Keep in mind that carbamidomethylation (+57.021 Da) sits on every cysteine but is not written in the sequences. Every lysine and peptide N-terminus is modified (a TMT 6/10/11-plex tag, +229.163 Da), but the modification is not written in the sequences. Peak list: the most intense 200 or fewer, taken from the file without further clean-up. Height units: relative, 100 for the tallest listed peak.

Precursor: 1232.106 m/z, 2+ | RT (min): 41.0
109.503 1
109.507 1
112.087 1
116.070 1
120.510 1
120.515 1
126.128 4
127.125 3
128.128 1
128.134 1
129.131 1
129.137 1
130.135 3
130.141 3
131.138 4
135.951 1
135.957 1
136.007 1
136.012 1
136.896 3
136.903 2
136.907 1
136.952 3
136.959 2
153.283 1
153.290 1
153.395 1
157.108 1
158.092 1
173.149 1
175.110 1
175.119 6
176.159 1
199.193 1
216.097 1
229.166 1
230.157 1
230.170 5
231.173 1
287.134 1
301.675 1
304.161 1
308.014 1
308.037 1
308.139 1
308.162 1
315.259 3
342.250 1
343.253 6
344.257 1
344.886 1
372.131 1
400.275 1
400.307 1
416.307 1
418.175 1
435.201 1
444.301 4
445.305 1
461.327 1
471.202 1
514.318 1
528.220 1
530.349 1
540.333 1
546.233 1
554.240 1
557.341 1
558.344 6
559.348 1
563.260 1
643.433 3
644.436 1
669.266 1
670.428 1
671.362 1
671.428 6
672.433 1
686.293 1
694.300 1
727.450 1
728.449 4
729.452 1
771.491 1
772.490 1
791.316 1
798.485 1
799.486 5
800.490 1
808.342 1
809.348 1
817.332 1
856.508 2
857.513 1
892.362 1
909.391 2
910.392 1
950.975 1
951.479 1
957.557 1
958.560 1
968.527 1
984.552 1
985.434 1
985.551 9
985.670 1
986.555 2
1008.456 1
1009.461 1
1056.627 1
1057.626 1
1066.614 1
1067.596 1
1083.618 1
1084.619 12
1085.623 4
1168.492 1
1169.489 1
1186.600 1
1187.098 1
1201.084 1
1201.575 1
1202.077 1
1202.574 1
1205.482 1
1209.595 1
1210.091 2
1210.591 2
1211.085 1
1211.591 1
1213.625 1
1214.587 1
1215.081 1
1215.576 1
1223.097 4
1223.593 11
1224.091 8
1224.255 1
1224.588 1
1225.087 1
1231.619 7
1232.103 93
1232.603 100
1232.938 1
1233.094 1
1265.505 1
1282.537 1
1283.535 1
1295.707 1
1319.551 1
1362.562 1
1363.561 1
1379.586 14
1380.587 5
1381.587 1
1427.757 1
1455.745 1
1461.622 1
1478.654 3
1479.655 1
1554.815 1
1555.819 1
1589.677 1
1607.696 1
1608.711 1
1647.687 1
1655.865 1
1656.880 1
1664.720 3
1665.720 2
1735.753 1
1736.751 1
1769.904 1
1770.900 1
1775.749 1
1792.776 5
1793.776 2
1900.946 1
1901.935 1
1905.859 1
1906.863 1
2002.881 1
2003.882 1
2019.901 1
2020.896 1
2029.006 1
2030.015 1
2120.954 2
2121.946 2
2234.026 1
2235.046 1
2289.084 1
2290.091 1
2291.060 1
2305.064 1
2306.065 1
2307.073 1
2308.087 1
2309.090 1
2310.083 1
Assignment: LTNLGAGEVPNCVTNMQMER
ID confidence: firm
Theoretical neutral mass: 2462.1919 Da | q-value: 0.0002 | Species: Oceanidesulfovibrio marinus | Measured neutral mass: 2462.197 Da
Fragment matches: 175.119 -> y1, 304.161 -> y2, 435.201 -> y3, 563.260 -> y4, 694.300 -> y5, 808.342 -> y6, 909.391 -> y7, 1008.456 -> y8, 1168.492 -> y9, 1282.537 -> y10, 1379.586 -> y11, 1478.654 -> y12, 1607.696 -> y13, 1664.720 -> y14, 1735.753 -> y15, 1792.776 -> y16, 1905.859 -> y17, 2019.901 -> y18, 2120.954 -> y19, 343.253 -> b1, 444.301 -> b2, 558.344 -> b3, 671.428 -> b4, 728.449 -> b5, 799.486 -> b6, 856.508 -> b7, 985.551 -> b8, 1084.619 -> b9, 1295.707 -> b11, 1455.745 -> b12, 1554.815 -> b13, 1655.865 -> b14, 1769.904 -> b15, 1900.946 -> b16, 2029.006 -> b17, 2289.084 -> b19, 157.108 -> y1-H2O, 158.092 -> y1-NH3, 287.134 -> y2-NH3, 418.175 -> y3-NH3, 546.233 -> y4-NH3, 791.316 -> y6-NH3, 892.362 -> y7-NH3, 1265.505 -> y10-NH3, 1362.562 -> y11-NH3, 1461.622 -> y12-NH3, 1589.677 -> y13-H2O, 1647.687 -> y14-NH3, 1775.749 -> y16-NH3, 2002.881 -> y18-NH3, 540.333 -> b3-H2O, 968.527 -> b8-NH3, 1066.614 -> b9-H2O, 1067.596 -> b9-NH3, 315.259 -> a1, 416.307 -> a2, 530.349 -> a3, 643.433 -> a4, 771.491 -> a6, 957.557 -> a8, 1056.627 -> a9, 1427.757 -> a12, 1223.097 -> p-H2O^2, 1223.593 -> p-NH3^2, 1232.103 -> p^2, 216.097 -> internal TN, 372.131 -> internal PNC, 471.202 -> internal VPNC, 686.293 -> internal PNCVTN, 112.087 -> imm R-NH3, 230.170 -> intact tag, 126.128 -> tag reporter, 127.125 -> tag reporter, 128.128 -> tag reporter, 128.134 -> tag reporter, 129.131 -> tag reporter, 129.137 -> tag reporter, 130.135 -> tag reporter, 130.141 -> tag reporter, 131.138 -> tag reporter, 231.173 -> intact tag iso1, 344.257 -> b1 iso1, 445.305 -> b2 iso1, 559.348 -> b3 iso1, 644.436 -> a4 iso1, 672.433 -> b4 iso1, 729.452 -> b5 iso1, 772.490 -> a6 iso1, 800.490 -> b6 iso1, 809.348 -> y6 iso1, 857.513 -> b7 iso1, 910.392 -> y7 iso1, 958.560 -> a8 iso1, 986.555 -> b8 iso1, 1009.461 -> y8 iso1, 1057.626 -> a9 iso1, 1085.623 -> b9 iso1, 1169.489 -> y9 iso1, 1224.091 -> p-NH3^2 iso1, 1224.588 -> p-NH3^2 iso2, 1225.087 -> p-NH3^2 iso3, 1232.603 -> p^2 iso1, 1233.094 -> p^2 iso2, 1283.535 -> y10 iso1, 1363.561 -> y11-NH3 iso1, 1380.587 -> y11 iso1, 1381.587 -> y11 iso2, 1479.655 -> y12 iso1, 1555.819 -> b13 iso1, 1608.711 -> y13 iso1, 1656.880 -> b14 iso1, 1665.720 -> y14 iso1, 1736.751 -> y15 iso1, 1770.900 -> b15 iso1, 1793.776 -> y16 iso1, 1901.935 -> b16 iso1, 1906.863 -> y17 iso1, 2003.882 -> y18-NH3 iso1, 2020.896 -> y18 iso1, 2030.015 -> b17 iso1, 2121.946 -> y19 iso1, 2290.091 -> b19 iso1

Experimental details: The specimen is from Oceanidesulfovibrio marinus. Experimental condition: run type: fraction series; strain: CS1; material: cells. Proteolysis: trypsin. The instrument in this experiment was Q Exactive Plus; ions were fragmented by HCD.